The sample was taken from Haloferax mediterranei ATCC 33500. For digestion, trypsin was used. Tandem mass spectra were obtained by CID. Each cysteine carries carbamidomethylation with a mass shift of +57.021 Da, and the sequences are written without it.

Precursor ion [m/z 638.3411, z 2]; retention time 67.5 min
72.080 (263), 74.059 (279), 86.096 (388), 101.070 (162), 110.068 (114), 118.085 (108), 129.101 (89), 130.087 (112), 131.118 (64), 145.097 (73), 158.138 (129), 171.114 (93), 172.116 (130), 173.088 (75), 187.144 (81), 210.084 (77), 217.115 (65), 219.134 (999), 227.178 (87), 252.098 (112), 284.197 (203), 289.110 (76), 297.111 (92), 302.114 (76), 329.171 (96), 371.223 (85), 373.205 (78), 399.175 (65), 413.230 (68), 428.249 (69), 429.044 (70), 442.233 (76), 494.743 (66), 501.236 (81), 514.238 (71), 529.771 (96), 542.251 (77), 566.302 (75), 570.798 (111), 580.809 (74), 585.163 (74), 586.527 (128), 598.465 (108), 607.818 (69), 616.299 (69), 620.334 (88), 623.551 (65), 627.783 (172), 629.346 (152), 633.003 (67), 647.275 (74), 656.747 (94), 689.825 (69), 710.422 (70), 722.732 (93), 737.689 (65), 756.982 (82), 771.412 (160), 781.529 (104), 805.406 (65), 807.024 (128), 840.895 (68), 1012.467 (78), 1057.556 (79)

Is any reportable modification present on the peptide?
No.

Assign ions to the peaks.
118.085 is y1 +V | 219.134 is y2 +T | 171.114 is b2 +LG | 284.197 is b3 +L | 371.223 is b4 +S | 428.249 is b5 +G | 771.412 is b8 +TEL | 1057.556 is b11 +SAQ | 629.346 is precursor-H2O(2+) | 72.080 is imm(V) | 74.059 is imm(T) | 86.096 is imm(L/I) | 101.070 is imm(Q)

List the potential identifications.
LGLSGTELSAQTV
How sure: almost certain
Runners-up: none close